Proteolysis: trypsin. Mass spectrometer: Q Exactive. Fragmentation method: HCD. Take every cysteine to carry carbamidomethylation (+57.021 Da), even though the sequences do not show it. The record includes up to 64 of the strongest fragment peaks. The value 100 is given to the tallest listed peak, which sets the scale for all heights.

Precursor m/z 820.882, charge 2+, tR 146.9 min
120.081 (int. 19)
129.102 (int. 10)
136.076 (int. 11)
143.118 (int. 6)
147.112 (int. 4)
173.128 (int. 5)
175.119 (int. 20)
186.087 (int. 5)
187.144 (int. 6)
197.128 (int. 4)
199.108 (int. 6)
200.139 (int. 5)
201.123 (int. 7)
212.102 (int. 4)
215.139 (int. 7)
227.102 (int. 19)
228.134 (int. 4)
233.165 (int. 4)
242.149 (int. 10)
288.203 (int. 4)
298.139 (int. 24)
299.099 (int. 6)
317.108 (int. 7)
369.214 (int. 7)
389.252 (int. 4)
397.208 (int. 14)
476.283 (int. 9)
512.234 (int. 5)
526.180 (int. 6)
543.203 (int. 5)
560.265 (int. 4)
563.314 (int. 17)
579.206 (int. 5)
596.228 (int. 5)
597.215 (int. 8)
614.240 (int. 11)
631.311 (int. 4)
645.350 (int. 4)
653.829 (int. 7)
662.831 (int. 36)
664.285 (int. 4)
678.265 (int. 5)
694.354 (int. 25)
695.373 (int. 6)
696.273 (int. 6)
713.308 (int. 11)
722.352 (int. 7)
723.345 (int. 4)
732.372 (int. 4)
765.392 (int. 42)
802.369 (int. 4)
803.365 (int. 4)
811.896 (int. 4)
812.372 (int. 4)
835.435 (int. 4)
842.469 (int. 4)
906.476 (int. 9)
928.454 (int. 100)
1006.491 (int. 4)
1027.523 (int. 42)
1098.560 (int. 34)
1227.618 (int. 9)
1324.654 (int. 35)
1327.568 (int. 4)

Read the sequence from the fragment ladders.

The precursor ion (m/z 820.882, charge 2+) has a neutral mass of 1639.749 Da.

Reading from the C-terminal end, the y series starts at water plus a proton (19.018):
y1 175.119: +156.101 = R
y2 288.203: +113.084 = L/I
y3 389.252: +101.049 = T
y4 476.283: +87.031 = S
y5 563.314: +87.031 = S
y6 694.354: +131.040 = M
y7 765.392: +71.038 = A
y8 928.454: +163.062 = Y
y9 1027.523: +99.069 = V
y10 1098.560: +71.037 = A
y12 1324.654: +226.094 = a gap that fits E + P (order open)
From the final y ion to the full peptide (MH+): 316.10 = a gap of unknown composition

b series, N-terminal end first, starting from the mass of a proton (1.007):
b? 317.108: +316.101 = a gap of unknown composition
b? 543.203: +226.095 = a gap that fits E + P (order open)
b? 614.240: +71.037 = A
b? 713.308: +99.068 = V

Combined: [316.101 Da][226.095 Da]AVYAMSSTLR. These steps give only the mass of each gap. L = Leu or Ile.

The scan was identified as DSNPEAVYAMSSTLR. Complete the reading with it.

316.101 Da is DSN, whose residues add up to 316.102.
226.095 Da is PE, whose residues add up to 226.095.
Peptide mass: 1639.751 Da (calculated).

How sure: 99%
Marked peaks:
  175.119 y1
  288.203 y2
  389.252 y3
  476.283 y4
  563.314 y5
  694.354 y6
  765.392 y7
  928.454 y8
  1027.523 y9
  1098.560 y10
  1324.654 y12
  662.831 y12^2+
  317.108 b3
  543.203 b5
  614.240 b6
  713.308 b7
  653.829 y12-H2O^2+
  299.099 b3-H2O
  526.180 b5-NH3
  596.228 b6-H2O
  597.215 b6-NH3
  812.372 precursor-NH3^2+
  187.144 TL-CO internal
  197.128 TL-H2O internal
  199.108 PE-CO internal
  212.102 NP internal
  215.139 TL internal
  227.102 PE internal
  298.139 PEA internal
  397.208 PEAV internal
  631.311 PEAVYA internal
  136.076 immonium Y